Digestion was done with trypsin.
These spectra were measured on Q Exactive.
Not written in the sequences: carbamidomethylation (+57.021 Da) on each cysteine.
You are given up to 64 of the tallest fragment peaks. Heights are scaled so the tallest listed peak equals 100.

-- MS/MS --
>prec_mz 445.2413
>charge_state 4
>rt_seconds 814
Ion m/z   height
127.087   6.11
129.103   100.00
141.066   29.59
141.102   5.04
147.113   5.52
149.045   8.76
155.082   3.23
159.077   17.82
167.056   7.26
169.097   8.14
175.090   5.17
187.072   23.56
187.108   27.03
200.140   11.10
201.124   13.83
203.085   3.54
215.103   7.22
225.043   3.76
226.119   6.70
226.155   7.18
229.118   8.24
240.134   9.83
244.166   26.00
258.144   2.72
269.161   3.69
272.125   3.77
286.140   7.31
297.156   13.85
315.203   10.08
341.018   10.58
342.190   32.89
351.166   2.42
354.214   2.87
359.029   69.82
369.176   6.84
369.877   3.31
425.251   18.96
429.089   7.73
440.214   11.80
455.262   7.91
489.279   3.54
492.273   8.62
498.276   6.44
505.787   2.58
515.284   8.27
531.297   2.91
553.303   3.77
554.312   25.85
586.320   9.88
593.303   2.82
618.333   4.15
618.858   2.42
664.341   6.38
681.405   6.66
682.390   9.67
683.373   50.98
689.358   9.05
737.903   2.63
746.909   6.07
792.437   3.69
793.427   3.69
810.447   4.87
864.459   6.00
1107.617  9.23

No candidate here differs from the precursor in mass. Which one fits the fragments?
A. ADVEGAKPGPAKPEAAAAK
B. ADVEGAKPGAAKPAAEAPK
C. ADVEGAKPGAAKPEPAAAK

(B)
The b and y ion matches total 12 for A, 19 for B and 15 for C.

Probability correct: 99%
Fragment matches:
147.113 → y1
244.166 → y2
315.203 → y3
515.284 → y5
258.144 → y5++
586.320 → y6
683.373 → y7
342.190 → y7++
505.787 → y11++
1107.617 → y12
554.312 → y12++
369.877 → y12+++
682.390 → y15++
455.262 → y15+++
746.909 → y16++
498.276 → y16+++
531.297 → y17+++
187.072 → b2
286.140 → b3
129.103 → y1-H2O
226.155 → y2-H2O
737.903 → y16-H2O++
440.214 → b10-NH3++
159.077 → a2
226.119 → PGA internal
240.134 → PAA internal
272.125 → AAE internal
297.156 → PGAA internal
354.214 → GAKP internal
369.176 → PAAE internal
425.251 → PGAAK internal